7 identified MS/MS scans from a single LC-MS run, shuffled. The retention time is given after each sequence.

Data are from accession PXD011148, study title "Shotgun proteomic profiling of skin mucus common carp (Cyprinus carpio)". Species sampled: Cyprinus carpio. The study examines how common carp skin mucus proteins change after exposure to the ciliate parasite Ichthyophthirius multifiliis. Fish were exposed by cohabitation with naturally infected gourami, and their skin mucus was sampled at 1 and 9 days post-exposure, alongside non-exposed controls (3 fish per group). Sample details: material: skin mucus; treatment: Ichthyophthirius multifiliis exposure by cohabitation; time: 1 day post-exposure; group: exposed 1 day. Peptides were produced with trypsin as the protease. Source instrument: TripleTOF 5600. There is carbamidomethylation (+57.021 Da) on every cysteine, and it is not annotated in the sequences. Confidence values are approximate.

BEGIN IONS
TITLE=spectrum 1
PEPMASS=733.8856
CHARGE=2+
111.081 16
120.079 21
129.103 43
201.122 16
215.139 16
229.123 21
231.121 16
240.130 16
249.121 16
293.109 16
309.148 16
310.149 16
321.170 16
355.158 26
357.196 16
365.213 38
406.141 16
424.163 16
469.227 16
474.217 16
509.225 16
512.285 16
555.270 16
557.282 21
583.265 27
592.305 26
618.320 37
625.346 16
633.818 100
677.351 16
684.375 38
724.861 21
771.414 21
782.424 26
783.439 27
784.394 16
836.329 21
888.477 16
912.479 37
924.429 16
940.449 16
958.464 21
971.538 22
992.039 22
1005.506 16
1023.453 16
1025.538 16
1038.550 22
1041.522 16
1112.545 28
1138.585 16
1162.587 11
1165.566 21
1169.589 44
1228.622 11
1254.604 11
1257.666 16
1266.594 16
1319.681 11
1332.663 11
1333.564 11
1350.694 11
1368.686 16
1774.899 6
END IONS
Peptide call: LSPGAEEVATFFAK
Chance of being right: 90%
Not ruled out: -
Fragment annotation: 120.079 (F immonium); 129.103 (y1-H2O); 201.122 (b2); 355.158 (internal PGAE); 365.213 (y3); 512.285 (y4); 555.270 (b6); 633.818 (y12(2+)); 677.351 (y13(2+)); 684.375 (y6); 724.861 (precursor-H2O(2+)); 783.439 (y7); 912.479 (y8); 1041.522 (y9); 1112.545 (y10); 1169.589 (y11)
RT: 66.7 min

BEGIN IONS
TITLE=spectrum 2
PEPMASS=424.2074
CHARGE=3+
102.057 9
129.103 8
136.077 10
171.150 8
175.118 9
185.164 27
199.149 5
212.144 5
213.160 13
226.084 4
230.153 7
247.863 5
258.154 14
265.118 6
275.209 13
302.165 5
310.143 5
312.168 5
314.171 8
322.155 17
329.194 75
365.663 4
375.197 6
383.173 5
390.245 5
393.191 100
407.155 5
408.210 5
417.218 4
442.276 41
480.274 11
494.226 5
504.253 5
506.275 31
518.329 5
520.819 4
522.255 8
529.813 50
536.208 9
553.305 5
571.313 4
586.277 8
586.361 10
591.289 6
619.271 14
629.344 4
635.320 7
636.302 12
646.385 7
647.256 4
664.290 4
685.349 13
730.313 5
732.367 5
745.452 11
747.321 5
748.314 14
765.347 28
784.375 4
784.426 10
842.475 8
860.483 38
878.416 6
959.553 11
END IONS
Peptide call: TKYENELAM(ox)R
Chance of being right: 99%
Not ruled out: -
Fragment annotation: 102.057 (E immonium); 136.077 (Y immonium); 175.118 (y1); 230.153 (b2); 258.154 (y2-CH4SO); 310.143 (b5-NH3(2+)); 314.171 (internal ELA); 322.155 (y2); 329.194 (y3-CH4SO); 375.197 (b3-H2O); 383.173 (b6(2+)); 393.191 (y3); 407.155 (internal YEN); 442.276 (y4-CH4SO); 504.253 (b4-H2O); 506.275 (y4); 522.255 (b4); 619.271 (b5-NH3); 635.320 (y5); 636.302 (b5); 747.321 (b6-H2O); 748.314 (b6-NH3); 765.347 (b6); 878.416 (b7)
RT: 12.9 min

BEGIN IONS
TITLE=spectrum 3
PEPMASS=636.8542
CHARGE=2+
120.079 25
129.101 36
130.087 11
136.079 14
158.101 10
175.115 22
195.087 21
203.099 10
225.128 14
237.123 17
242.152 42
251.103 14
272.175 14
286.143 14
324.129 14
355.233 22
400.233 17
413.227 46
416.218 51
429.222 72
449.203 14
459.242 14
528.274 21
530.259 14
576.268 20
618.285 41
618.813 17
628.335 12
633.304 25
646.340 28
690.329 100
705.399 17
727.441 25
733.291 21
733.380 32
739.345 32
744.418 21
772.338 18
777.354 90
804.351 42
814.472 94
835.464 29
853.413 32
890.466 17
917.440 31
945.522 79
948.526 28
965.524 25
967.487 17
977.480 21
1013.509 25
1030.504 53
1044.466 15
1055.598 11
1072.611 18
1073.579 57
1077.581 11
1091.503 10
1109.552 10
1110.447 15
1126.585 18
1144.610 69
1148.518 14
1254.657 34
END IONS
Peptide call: KAQMSLTIQPR
Chance of being right: 99%
Not ruled out: -
Fragment annotation: 272.175 (y2); 400.233 (y3); 459.242 (b4); 628.335 (precursor-NH3(2+)); 727.441 (y6); 814.472 (y7); 945.522 (y8); 1073.579 (y9); 1126.585 (y10-H2O); 1144.610 (y10)
RT: 21.6 min

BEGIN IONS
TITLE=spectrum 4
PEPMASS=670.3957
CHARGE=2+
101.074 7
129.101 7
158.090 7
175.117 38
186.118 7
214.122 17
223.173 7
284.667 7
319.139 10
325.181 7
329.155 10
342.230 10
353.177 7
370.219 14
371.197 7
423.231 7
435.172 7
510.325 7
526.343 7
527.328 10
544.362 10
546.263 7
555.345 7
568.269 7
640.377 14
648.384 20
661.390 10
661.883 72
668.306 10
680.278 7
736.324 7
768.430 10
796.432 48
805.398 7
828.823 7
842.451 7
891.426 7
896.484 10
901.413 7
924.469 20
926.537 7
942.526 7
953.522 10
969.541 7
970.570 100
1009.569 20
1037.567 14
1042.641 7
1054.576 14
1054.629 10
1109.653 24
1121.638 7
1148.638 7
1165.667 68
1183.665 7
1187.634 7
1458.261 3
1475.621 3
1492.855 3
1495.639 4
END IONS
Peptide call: NVRPTVEQLKR
Chance of being right: 99%
Not ruled out: -
Fragment annotation: 158.090 (y1-NH3); 175.117 (y1); 214.122 (b2); 284.667 (b5(2+)); 342.230 (a3); 370.219 (b3); 526.343 (y4-H2O); 527.328 (y4-NH3); 544.362 (y4); 661.390 (precursor-H2O(2+)); 661.883 (precursor-NH3(2+)); 796.432 (b7); 970.570 (y8); 1037.567 (b9); 1109.653 (y9-NH3); 1148.638 (b10-NH3); 1165.667 (b10)
RT: 13.3 min

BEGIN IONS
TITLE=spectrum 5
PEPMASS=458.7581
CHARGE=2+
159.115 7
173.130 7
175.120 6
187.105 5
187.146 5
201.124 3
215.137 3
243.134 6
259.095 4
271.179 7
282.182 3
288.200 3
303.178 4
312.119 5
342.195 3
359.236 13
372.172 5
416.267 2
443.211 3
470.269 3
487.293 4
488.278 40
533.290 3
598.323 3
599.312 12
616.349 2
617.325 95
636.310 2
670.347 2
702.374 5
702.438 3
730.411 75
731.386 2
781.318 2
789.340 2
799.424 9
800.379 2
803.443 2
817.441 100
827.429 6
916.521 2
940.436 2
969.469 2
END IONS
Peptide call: VSIEEAIR
Chance of being right: 99%
Not ruled out: -
Fragment annotation: 159.115 (a2); 175.120 (y1); 187.105 (b2); 201.124 (internal SI); 215.137 (internal IE-CO); 243.134 (internal IE); 271.179 (y2-NH3); 282.182 (b3-H2O); 288.200 (y2); 359.236 (y3); 372.172 (internal IEE); 443.211 (internal IEEA); 470.269 (y4-H2O); 488.278 (y4); 599.312 (y5-H2O); 617.325 (y5); 730.411 (y6); 799.424 (y7-H2O); 817.441 (y7)
RT: 28.3 min

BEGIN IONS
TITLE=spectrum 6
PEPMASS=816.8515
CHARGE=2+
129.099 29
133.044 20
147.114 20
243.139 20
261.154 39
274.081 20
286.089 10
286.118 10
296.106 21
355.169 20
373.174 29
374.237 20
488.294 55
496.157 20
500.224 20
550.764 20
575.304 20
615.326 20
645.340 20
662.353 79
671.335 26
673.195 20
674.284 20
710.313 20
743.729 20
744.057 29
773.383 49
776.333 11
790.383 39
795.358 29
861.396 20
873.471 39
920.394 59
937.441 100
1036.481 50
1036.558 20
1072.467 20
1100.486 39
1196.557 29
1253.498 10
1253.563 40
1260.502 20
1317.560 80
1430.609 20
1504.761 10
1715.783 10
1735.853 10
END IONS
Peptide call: SDLGCYM(ox)QSSNLNK
Chance of being right: 99%
Not ruled out: -
Fragment annotation: 133.044 (C(cam) immonium); 147.114 (y1); 261.154 (y2); 373.174 (b4); 374.237 (y3); 550.764 (y9(2+)); 575.304 (y5); 662.353 (y6); 773.383 (y7-NH3); 937.441 (y8); 1100.486 (y9); 1253.563 (y11-CH4SO); 1317.560 (y11)
RT: 21.7 min

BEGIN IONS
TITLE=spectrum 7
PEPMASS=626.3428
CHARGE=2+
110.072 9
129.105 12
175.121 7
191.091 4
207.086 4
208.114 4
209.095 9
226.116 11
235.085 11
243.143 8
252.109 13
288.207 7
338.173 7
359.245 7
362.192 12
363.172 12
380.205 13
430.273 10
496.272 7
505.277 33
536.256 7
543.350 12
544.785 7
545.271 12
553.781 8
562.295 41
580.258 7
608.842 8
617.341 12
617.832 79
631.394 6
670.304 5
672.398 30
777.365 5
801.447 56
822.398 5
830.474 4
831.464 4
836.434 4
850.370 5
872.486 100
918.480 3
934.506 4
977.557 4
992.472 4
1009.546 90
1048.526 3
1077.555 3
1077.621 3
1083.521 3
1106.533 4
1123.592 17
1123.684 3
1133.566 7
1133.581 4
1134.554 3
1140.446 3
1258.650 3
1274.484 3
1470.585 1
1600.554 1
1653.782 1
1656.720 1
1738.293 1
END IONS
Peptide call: KNHAEELAALR
Chance of being right: 99%
Not ruled out: -
Fragment annotation: 110.072 (H immonium); 175.121 (y1); 226.116 (b2-NH3); 243.143 (b2); 252.109 (internal NH); 288.207 (y2); 359.245 (y3); 362.192 (b3-H2O); 363.172 (b3-NH3); 380.205 (b3); 430.273 (y4); 496.272 (y9-H2O(2+)); 505.277 (y9(2+)); 553.781 (y10-NH3(2+)); 562.295 (y10(2+)); 617.341 (precursor-H2O(2+)); 617.832 (precursor-NH3(2+)); 672.398 (y6); 801.447 (y7); 822.398 (b7); 872.486 (y8); 1009.546 (y9); 1077.555 (b10); 1123.592 (y10)
RT: 15.9 min